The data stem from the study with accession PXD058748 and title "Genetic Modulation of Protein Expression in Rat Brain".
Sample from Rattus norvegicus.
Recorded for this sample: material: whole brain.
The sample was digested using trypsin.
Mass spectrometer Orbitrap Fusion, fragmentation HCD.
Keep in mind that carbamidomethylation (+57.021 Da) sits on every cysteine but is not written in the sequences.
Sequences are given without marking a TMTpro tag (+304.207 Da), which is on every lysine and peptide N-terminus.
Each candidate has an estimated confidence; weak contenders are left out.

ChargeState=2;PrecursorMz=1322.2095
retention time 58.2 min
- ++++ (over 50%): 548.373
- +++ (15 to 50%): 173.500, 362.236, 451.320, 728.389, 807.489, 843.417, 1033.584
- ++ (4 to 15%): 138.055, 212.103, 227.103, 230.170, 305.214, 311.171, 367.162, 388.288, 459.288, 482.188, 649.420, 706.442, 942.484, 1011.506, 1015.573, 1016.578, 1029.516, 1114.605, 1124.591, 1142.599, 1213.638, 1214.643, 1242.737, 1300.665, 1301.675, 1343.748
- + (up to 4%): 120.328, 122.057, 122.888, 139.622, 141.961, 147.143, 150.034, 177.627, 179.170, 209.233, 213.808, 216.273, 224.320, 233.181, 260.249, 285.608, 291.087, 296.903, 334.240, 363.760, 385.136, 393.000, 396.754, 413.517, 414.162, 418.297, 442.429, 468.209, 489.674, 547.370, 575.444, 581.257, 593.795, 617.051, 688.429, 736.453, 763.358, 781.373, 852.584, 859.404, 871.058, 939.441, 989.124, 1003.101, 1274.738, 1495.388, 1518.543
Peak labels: int PN = 212.103 | int PE = 227.103 | whole tag = 305.214 | int PNV = 311.171 | a1 = 334.240 | b1 = 362.236 | int PPGD = 367.162 | int PGDD = 385.136 | y1 = 451.320 | b2 = 459.288 | int PPGDD = 482.188 | y2 = 548.373 | int PPGDDV = 581.257 | y3 = 649.420 | y4-H2O = 688.429 | y4 = 706.442 | b5 = 728.389 | y5 = 807.489 | b6 = 843.417 | b7 = 942.484 | b8-H2O = 1011.506 | y7-H2O = 1015.573 | y7-H2O isotope = 1016.578 | b8 = 1029.516 | y7 = 1033.584 | a9 = 1114.605 | b9-H2O = 1124.591 | b9 = 1142.599 | b10 = 1213.638 | b10 isotope = 1214.643 | b11 = 1300.665 | b11 isotope = 1301.675 | y10 = 1343.748
Call: GPPGDDVSIASPNVPETGTPK
Chance of being right: 99%
Alternative assignments: none
Mods: only the fixed ones
Share of listed intensity explained: 69%
Bond coverage: 15 of 20
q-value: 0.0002
Taxon: Rattus norvegicus
Observed mass: 2642.404 Da
Residues whose order the peaks leave open: P3-D5, P12-V14, P15-E16